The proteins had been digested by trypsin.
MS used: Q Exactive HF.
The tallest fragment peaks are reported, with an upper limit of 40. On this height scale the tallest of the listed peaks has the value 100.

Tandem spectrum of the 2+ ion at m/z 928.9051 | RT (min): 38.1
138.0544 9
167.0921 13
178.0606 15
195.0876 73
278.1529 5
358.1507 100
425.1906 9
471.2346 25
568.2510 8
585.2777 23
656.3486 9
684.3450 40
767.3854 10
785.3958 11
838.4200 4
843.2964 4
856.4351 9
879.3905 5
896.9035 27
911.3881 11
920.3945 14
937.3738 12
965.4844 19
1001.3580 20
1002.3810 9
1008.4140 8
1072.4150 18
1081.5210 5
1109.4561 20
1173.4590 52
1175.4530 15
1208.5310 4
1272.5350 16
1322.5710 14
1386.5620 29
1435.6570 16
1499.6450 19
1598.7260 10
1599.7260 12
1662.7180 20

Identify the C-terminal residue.
The residue is lysine (K).

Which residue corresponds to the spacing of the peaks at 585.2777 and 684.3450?
Gap 99.0673: valine (V), residue mass 99.0684.

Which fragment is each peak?
y2 +MK at 278.1529; y3 +M[Oxidation] at 425.1906; y6 +C[Carbamidomethyl]EE at 843.2964; y8 +GT at 1001.3580; y9 +A at 1072.4150; y10 +T at 1173.4590; y11 +V at 1272.5350; y12 +N at 1386.5620; y13 +L at 1499.6450; y14 +Y at 1662.7180; b2 +GH at 195.0876; b3 +Y at 358.1507; b4 +L at 471.2346; b5 +N at 585.2777; b6 +V at 684.3450; b7 +T at 785.3958; b8 +A at 856.4351; y8-CH4SO at 937.3738; y9-CH4SO at 1008.4140; y10-CH4SO at 1109.4561; y11-CH4SO at 1208.5310; y12-CH4SO at 1322.5710; y13-CH4SO at 1435.6570; y14-CH4SO at 1598.7260; b5-NH3 at 568.2510; b7-H2O at 767.3854; b8-H2O at 838.4200; a2 at 167.0921; a6 at 656.3486; p-CH4SO++ at 896.9035; p-NH3++ at 920.3945; y14-CH4SO isotope at 1599.7260

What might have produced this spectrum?
GHYLNVTAGTC[Carbamidomethyl]EEM[Oxidation]MK
Estimated confidence: 0.95

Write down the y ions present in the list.
y2, y3, y6, y8, y9, y10, y11, y12, y13 and y14.

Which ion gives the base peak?
The peak at m/z 358.1507 is the ion b3, which here means the first 3 residues (GHY), charge 1+.

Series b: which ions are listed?
b2, b3, b4, b5, b6, b7 and b8.

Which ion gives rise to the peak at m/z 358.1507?
The peak at m/z 358.1507 belongs to b3, i.e. the first 3 residues (GHY), charge 1+.